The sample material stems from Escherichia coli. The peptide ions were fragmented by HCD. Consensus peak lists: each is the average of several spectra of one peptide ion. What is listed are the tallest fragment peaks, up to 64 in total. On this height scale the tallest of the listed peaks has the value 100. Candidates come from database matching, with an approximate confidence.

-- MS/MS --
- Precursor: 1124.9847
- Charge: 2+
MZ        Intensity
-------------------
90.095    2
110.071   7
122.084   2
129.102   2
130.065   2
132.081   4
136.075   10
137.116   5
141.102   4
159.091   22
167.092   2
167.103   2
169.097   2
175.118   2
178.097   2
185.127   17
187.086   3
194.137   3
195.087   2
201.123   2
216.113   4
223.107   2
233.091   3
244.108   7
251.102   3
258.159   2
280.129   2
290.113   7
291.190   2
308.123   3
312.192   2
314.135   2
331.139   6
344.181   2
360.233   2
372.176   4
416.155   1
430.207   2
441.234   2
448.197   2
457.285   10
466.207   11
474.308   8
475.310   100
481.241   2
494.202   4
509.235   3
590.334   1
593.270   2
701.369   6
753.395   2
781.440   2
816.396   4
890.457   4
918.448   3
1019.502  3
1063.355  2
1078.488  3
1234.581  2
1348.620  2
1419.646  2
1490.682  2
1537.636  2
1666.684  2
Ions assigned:
* 175.118 = y1 +R
* 251.102 = b2 +YS
* 308.123 = b3 +G
* 494.202 = b4 +W
* 593.270 = b5 +V
* 233.091 = b2-H2O
* 290.113 = b3-H2O
* 223.107 = a2
* 280.129 = a3
* 466.207 = a4
* 110.071 = imm(H)
* 136.075 = imm(Y)
* 159.091 = imm(W)
Likeliest peptide: YSGWVESSDNDEHYDPGK[Label:13C(6)15N(2)]R, probability 0.90
Mods: a heavy SILAC label on K18; Calculated mass: 2247.9549 Da; Protein match: Protease 7 (ompT, P09169); Residues: 220-238; Protein's organism: Escherichia coli